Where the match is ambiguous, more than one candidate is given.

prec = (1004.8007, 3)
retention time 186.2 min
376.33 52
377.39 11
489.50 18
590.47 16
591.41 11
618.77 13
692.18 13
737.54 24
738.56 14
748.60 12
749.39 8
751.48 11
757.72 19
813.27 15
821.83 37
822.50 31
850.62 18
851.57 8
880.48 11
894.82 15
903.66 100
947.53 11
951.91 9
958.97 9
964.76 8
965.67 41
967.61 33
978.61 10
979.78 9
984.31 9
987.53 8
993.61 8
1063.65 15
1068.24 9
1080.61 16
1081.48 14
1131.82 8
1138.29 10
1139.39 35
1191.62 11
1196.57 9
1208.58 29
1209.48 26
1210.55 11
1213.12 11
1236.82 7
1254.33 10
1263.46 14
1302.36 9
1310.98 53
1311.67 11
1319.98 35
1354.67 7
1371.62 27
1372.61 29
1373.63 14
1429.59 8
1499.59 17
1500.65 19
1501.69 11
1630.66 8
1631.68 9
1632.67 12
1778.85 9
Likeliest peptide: YEDSQQEEAQYGAMFQEQLM[Oxidation]TLK[TMT6plex] 99%
Modified residues: oxidation on M20 and a TMT 6/10/11-plex tag on K23
Elemental formula: C127[13C]4H199N30[15N]O46S2
Monoisotopic mass: 3011.3731 Da
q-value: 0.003
Protein match: Nuclear mitotic apparatus protein 1 (NUMA1, Q14980)
Taxon: Homo sapiens
Order taken from the database: Y1-Q6, E7-A9, G12-A13, F15-E17
Peak assignments:
m/z 376.33: y1
m/z 377.39: y1 13C
m/z 489.50: y2
m/z 590.47: y3
m/z 692.18: y9(2+)
m/z 737.54: y4
m/z 738.56: y4 13C
m/z 751.48: b6
m/z 757.72: y10(2+)
m/z 821.83: y12(2+)
m/z 850.62: y5
m/z 851.57: y5 13C
m/z 880.48: b7 or b15-H2O(2+)
m/z 978.61: y6
m/z 993.61: y15-H2O(2+)
m/z 1080.61: b9
m/z 1081.48: b9 13C
m/z 1131.82: y17(2+)
m/z 1191.62: b10-NH3
m/z 1208.58: b10
m/z 1209.48: b10 13C
m/z 1354.67: b11-NH3
m/z 1371.62: b11
m/z 1372.61: b11 13C
m/z 1499.59: b13
m/z 1500.65: b13 13C
m/z 1630.66: b14
m/z 1631.68: b14 13C

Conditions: This sample is of Homo sapiens origin. Conditions of this sample: run type: fraction series; strain: Jurkat; material: cells; health: T-cell acute lymphoblastic leukemia cell line; time: 4 hours; tmt channels: vehicle (DMSO) x3, ALV1 1 µM, ALV2 1 µM; fraction: 19. Enzyme: trypsin. These are CID spectra acquired on Orbitrap Fusion Lumos. Low-resolution MS/MS; allow 0.5 m/z on fragment masses.